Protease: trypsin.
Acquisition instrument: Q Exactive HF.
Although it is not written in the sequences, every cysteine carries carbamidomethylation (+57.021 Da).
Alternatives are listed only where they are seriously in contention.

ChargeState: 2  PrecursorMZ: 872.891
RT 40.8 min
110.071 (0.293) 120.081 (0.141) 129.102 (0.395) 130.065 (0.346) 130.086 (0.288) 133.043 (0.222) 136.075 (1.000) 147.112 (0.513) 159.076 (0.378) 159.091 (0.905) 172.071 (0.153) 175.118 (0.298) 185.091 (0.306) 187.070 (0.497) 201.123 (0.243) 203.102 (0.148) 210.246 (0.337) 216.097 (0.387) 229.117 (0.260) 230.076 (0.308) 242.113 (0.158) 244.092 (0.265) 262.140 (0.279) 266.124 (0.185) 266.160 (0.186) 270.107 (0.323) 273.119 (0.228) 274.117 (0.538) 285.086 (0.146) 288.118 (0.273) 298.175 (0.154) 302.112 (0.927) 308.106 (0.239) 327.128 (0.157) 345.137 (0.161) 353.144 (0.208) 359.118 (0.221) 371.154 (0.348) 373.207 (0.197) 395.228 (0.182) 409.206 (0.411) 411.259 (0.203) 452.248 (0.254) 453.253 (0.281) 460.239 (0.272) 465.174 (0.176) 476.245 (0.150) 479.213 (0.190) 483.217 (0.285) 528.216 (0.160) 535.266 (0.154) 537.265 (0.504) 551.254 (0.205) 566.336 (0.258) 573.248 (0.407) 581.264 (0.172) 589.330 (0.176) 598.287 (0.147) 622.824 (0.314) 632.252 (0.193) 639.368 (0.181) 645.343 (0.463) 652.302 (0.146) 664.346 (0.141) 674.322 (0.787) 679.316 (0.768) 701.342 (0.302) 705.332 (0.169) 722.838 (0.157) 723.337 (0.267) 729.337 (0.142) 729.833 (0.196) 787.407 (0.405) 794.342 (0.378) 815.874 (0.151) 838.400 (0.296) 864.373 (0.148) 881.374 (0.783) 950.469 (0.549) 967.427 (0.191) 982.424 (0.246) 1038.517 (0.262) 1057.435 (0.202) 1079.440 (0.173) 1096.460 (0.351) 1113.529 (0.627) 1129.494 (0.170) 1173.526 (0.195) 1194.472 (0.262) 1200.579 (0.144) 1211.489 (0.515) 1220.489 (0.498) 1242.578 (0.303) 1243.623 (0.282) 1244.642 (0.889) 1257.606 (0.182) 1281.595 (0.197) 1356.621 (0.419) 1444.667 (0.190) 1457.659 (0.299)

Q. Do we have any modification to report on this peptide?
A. The answer is no.

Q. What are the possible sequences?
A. DATTNEYYLHQFDK (prob. 0.99)

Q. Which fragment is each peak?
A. 110.071 immonium H | 120.081 immonium F | 129.102 y1-H2O | 130.086 y1-NH3 | 136.075 immonium Y | 147.112 y1 | 159.076 a2 | 187.070 b2 | 262.140 y2 | 270.107 b3-H2O | 288.118 b3 | 327.128 int(TNE-H2O) | 345.137 int(TNE) | 371.154 b4-H2O | 409.206 y3 | 528.216 int(HQFD) | 537.265 y4 | 632.252 b6 | 674.322 y5 | 729.337 y11 2+ | 729.833 y11 2+ 13C | 787.407 y6 | 864.373 prec-NH3 2+ | 950.469 y7 | 1113.529 y8 | 1242.578 y9 | 1356.621 y10 | 1457.659 y11

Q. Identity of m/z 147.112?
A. The peak at m/z 147.112 is the ion y1, which here means the last residue (K), charge 1+.

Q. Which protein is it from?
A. Neutral and basic amino acid transport protein rBAT-like (LOC116304662, A0A6P8ITS1, Actinia tenebrosa), residues 213 to 226.

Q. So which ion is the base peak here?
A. The peak at m/z 136.075 is the ion immonium Y, which here means the immonium ion of tyrosine.

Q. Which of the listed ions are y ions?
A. y1, y2, y3, y4, y5, y6, y7, y8, y9, y10 and y11.